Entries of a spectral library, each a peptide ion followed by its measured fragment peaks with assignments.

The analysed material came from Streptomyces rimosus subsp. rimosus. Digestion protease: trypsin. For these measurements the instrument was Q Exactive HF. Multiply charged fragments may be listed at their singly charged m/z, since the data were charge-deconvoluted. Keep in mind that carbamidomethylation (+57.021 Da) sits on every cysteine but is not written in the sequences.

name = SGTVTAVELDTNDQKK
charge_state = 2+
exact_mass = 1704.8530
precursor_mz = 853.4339
mass/charge	Int.	label
129.102	14	y1-18
130.086	8	y1-17
147.113	8	y1
171.077	7
173.093	9	TA internal
175.118	17
187.072	8
191.083	24
200.103	11
201.123	11	TV internal
207.114	7
216.099	7	TN internal
228.098	33	b3-18
246.109	48	b3
254.149	7
278.158	7
299.138	6
299.172	25
327.168	33	b4-18
333.195	15
357.143	7
382.174	17
383.194	7
385.256	33	y3-18
400.184	12
403.267	20	y3
407.201	26
410.207	11
428.216	14	b5-18
446.226	10	b5
446.282	8
454.232	7
456.292	7
481.245	33
499.253	30	b6-18
517.266	13	b6
518.296	9	y4
532.244	7
560.229	11
598.321	10	b7-18
632.339	10	y5
644.374	11
681.350	9	y12^2+
733.388	39	y6
747.734	9
816.421	8
844.901	9
848.413	34	y7
919.420	11
930.476	8
961.499	47	y8
1044.519	12
1045.507	10
1047.477	19
1072.542	15	y9-18
1073.520	11	y9-17
1090.545	100	y9
1145.561	16
1146.546	26
1189.608	89	y10
1242.610	15
1259.604	23
1260.632	78
1361.703	99	y12
Confidence: firm, 99%

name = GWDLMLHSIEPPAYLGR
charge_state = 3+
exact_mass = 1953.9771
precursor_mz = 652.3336
mass/charge	Int.	label
136.076	23	immonium Y
155.082	16
159.092	10	immonium W
173.129	12
175.120	22	y1
183.114	8
187.071	6
187.086	13
191.118	16
200.140	8
201.124	9
212.104	23
216.114	23	a2
219.114	15
223.108	6
228.134	8
229.118	7
244.109	21	b2
251.151	6
286.140	19
326.135	9
331.177	19
343.163	8
359.134	7	b3
360.158	6	DLM internal
385.209	18
396.187	7
397.172	17
414.199	17
451.269	25	LHSI internal
467.221	6
468.244	8
485.276	6
495.260	10
496.241	14
508.289	11	y4
514.271	6
566.299	7
579.326	14	y5
594.329	8
595.316	9
610.311	8
612.338	17
623.317	43
676.380	70	y6
717.397	7
773.432	100	y7
786.379	37
846.437	10
873.412	54
902.477	14	y8
940.440	8	b8
975.482	14
1015.564	6	y9
1020.480	9
1025.529	21
1077.503	26
1088.562	9
1102.591	24	y10
1116.535	7
1134.524	53
1182.565	7	b10
1231.576	80
1239.651	12	y11
Confidence: firm, 99%

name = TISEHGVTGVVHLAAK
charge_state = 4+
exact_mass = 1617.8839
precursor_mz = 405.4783
mass/charge	Int.	label
120.081	49
129.103	34	y1-18
130.087	19	y1-17
136.076	36
142.123	9
143.118	9
147.113	18	y1
148.061	10
159.091	6
173.129	18
175.120	27
187.071	5
187.145	100	a2
189.088	8
195.089	5
201.124	24	y2-17
205.083	34
207.113	13
215.140	6	b2
218.151	9	y2
223.155	5
235.108	6
237.135	5
240.135	7
251.104	8
251.150	10
262.151	14
279.098	7
289.188	13	y3
292.114	22
302.099	4
322.187	5	HLA internal
336.130	5	SEH-18 internal
354.142	6	SEH internal
387.190	9
393.225	7	GVVH internal
402.273	18	y4
411.164	5	SEHG internal
432.258	13
458.252	5
475.289	13
510.232	7
531.327	20
539.332	34	y5
551.297	5
574.357	16
581.380	5
619.306	5
621.312	15
638.401	20	y6
646.354	17
650.380	5
661.391	18
668.301	14
767.369	13
787.423	12
794.488	6	y8
866.443	11
895.541	13	y9
971.548	8
1003.503	10
1116.582	8
1188.688	14	y12
1404.766	8	y14
Confidence: firm, 99%

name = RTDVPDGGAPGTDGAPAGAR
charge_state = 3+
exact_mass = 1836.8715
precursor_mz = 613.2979
mass/charge	Int.	label
127.086	6	PG-28 internal
129.103	12
130.086	4
136.075	4
141.102	4
147.113	9
155.082	17	PG internal
158.092	4	y1-17
175.119	18	y1
191.088	8
200.139	4
210.124	4
213.088	7	PD internal
215.139	11
228.134	6
236.137	7	y5^2+
256.131	13	PGT internal
268.166	4
270.109	4	PDG internal
272.172	5
284.125	5
288.204	5
315.202	8
338.184	4
353.147	5
367.235	4
371.155	21	PGTD internal
373.184	15	b3
386.243	9
427.712	4	y10-18^2+
454.241	6	b4-18
472.257	29	b4
481.205	4
492.725	5
500.249	15
501.304	5
542.302	7	y6
573.264	5
596.289	4
599.328	69	y7
684.332	21	b6
714.355	27	y8
757.269	5
770.380	4	a8
797.396	5	y9-18
798.376	52	b8
815.395	23	y9
824.399	4
841.417	96	a9
851.398	8	b9-18
854.413	7	y10-18
869.412	99	b9
872.424	47	y10
886.399	6
896.437	6
899.432	6
941.530	60
951.465	53	y11-18
969.477	100	y11
984.446	4
999.490	6
1025.507	11
1111.549	5
1227.647	43
Confidence: firm, 99%

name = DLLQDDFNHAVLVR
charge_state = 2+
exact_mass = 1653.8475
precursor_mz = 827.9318
mass/charge	Int.	label
120.081	12	immonium F
129.103	12
136.076	10
143.118	17	AV-28 internal
147.113	9
171.113	22	AV internal
173.130	9
175.119	47	y1
185.165	12
200.140	9
201.124	56	a2
227.176	9	LL internal
229.119	57	b2
242.151	15	LQ internal
274.189	10	y2
284.124	11
285.157	100
297.157	13
342.202	15	b3
343.162	17
369.175	10
370.247	11	y3-17
386.204	9
387.272	18	y3
396.229	10	y7-17^2+
414.196	13
446.244	14
457.248	9
482.263	12
483.265	13
486.342	13	y4
500.294	10
510.265	9
511.264	13
528.290	14
553.305	17
557.379	27	y5
596.355	13
613.378	9
624.346	19
641.373	11
644.365	11
645.365	18
646.370	28
648.333	9	y11-18^2+
667.386	12
694.442	20	y6
695.376	16
712.412	11
808.484	16	y7
884.432	15
955.548	30	y8
983.502	12
1070.578	35	y9
1185.603	69	y10
1255.701	90
1296.638	40	y11-17
1313.664	60	y11
1391.717	12
1426.746	32	y12
1635.836	15
1794.906	9
1941.985	18
2241.127	12
Confidence: firm, 99%